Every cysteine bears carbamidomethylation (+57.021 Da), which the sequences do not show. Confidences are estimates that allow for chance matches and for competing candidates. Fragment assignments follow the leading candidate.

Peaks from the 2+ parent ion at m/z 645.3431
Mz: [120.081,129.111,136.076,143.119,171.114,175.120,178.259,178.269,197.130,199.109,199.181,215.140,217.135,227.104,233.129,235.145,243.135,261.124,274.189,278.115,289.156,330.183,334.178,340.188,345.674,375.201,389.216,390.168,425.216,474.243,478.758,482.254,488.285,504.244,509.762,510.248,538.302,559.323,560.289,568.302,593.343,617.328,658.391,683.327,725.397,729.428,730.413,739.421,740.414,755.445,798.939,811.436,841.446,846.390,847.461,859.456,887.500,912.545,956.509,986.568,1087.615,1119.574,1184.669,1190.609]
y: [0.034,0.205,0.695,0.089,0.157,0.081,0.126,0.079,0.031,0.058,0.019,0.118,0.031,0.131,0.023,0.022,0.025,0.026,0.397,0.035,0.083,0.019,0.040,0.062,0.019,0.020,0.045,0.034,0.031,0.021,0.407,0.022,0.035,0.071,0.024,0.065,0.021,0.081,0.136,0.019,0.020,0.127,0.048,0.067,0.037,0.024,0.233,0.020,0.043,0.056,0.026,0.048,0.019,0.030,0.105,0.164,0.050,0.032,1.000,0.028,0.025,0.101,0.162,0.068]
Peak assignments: 136.076 (imm. Y) | 143.119 (a2) | 171.114 (b2) | 175.120 (y1) | 199.109 (int(PE-CO)) | 227.104 (int(PE)) | 233.129 (int(YP-CO)) | 261.124 (int(YP)) | 274.189 (y2) | 334.178 (b3) | 389.216 (y3) | 390.168 (int(YPE)) | 478.758 (y8++) | 504.244 (y4) | 560.289 (y9++) | 568.302 (int(PELLD)) | 617.328 (y5) | 683.327 (int(PELLDD)) | 730.413 (y6) | 841.446 (y7-H2O) | 859.456 (y7) | 956.509 (y8) | 1119.574 (y9) | 1190.609 (y10)
Candidate: VAYPELLDDVR 0.99
Theoretical neutral mass: 1288.6663 Da; Explained intensity: 68%; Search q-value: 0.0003; Protein: Blue-light-activated histidine kinase (cheRf, Q2JZL7); Neutral mass: 1288.672 Da; Order taken from the database: none
Apparently also in the isolation window: ELPFAGHPTVGTAVALAER/3 at m/z 646.02, with 243.135 (b2) | 340.188 (b3) | 375.201 (y3) | 488.285 (y4) | 559.323 (y5) | 658.391 (y6) | 729.428 (y7) | 887.500 (y9) | 986.568 (y10) | 1087.615 (y11) | 1184.669 (y12)

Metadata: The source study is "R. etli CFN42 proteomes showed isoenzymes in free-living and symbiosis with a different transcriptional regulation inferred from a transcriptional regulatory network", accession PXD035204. Sample from Rhizobium etli CFN 42. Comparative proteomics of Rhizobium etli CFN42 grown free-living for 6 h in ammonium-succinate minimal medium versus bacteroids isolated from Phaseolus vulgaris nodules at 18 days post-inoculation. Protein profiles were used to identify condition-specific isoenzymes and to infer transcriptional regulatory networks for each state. The sample: strain: CFN42; material: bacteroids from root nodules; setting: symbiosis with Phaseolus vulgaris; time: 18 days post-inoculation. The protease here was trypsin. MS2 spectra: HCD, acquired on LTQ.